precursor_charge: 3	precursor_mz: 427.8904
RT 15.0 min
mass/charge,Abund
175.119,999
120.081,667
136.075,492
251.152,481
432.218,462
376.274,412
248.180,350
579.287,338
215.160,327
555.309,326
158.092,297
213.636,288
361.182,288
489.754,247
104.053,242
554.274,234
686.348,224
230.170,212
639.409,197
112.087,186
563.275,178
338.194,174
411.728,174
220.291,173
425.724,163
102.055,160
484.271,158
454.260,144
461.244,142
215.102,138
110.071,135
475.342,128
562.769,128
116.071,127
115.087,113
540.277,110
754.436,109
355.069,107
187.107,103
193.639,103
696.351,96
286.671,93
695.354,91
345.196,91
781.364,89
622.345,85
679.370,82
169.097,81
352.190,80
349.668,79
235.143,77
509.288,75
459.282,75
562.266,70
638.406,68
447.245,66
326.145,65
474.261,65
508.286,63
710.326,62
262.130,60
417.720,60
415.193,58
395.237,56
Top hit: (tmt)-RDAMFAGER (99%)
Elemental formula: C51[13C]4H89N16[15N]O16S
Error: -0.4 ppm
Share of listed intensity explained: 54%
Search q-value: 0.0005
Protein match: Glucose-6-phosphate isomerase (pgi, A0ABX6NKC6)
Residues whose order the peaks leave open: none
Assignments: y1 +R (175.119) | y3 +GE (361.182) | y4 +A (432.218) | y5 +F (579.287) | y6 +M (710.326) | y7 +A (781.364) | b1++ +(tmt)-R (193.639) | b2++ +D (251.152) | b3++ +A (286.671) | b4++ +M (352.190) | b5++ +F (425.724) | b6++ +A (461.244) | b7++ +G (489.754) | b8++ +E (554.274) | y1-NH3 (158.092) | y4-NH3 (415.193) | y5-NH3 (562.266) | b2-NH3 (484.271) | b3-NH3 (555.309) | b4-NH3 (686.348) | Imm-E (102.055) | Imm-M (104.053) | Imm-R-NH3 (112.087) | Imm-F (120.081) | cleaved tag (230.170)

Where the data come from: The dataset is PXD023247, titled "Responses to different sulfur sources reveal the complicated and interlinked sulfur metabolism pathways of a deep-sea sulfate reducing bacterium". Sample source (organism): Oceanidesulfovibrio marinus. Proteins were cut into peptides with trypsin. Instrument: Q Exactive Plus (fragmentation by HCD).